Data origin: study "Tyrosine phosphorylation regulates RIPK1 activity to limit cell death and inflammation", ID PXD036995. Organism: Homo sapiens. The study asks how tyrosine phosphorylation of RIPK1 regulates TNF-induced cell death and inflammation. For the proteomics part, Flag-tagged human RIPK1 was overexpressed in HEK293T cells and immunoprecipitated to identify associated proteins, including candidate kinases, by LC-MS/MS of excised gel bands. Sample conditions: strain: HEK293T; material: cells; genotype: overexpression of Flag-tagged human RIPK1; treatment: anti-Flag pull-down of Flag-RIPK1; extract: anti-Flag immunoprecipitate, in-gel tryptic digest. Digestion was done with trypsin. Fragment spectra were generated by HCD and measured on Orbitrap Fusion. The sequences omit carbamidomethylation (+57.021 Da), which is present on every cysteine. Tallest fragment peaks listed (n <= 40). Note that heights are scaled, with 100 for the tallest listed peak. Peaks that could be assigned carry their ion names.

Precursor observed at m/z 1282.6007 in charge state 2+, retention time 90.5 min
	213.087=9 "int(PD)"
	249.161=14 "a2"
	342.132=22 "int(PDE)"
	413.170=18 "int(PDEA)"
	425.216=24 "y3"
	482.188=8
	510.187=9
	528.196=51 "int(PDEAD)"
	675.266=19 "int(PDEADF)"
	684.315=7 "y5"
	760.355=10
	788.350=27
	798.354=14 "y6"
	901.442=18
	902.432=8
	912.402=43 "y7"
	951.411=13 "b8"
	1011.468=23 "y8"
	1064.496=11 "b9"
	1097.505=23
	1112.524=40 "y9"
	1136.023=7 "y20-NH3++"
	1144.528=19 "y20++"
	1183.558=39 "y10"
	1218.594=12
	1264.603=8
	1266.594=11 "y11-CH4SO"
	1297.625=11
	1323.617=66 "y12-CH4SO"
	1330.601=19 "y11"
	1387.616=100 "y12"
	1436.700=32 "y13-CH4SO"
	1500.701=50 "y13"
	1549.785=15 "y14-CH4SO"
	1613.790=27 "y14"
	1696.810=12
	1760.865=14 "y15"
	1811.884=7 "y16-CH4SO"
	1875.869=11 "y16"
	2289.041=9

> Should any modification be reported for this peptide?
Yes. Reportable: oxidation on M12.

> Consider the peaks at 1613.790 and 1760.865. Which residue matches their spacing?
The gap equals 147.075 and corresponds to phenylalanine (F), which has a residue mass of 147.068.

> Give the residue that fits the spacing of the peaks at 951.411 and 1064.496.
That is a gap of 113.085, so it matches leucine or isoleucine (L/I) (residue mass 113.084).

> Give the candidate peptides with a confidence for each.
YIPDEADFLLGM(ox)ATVNNCVSYR (99%)

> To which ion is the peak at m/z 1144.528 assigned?
The identity of the m/z 1144.528 peak is y20++: the last 20 residues (PDEADFLLGMATVNNCVSYR), charge 2+.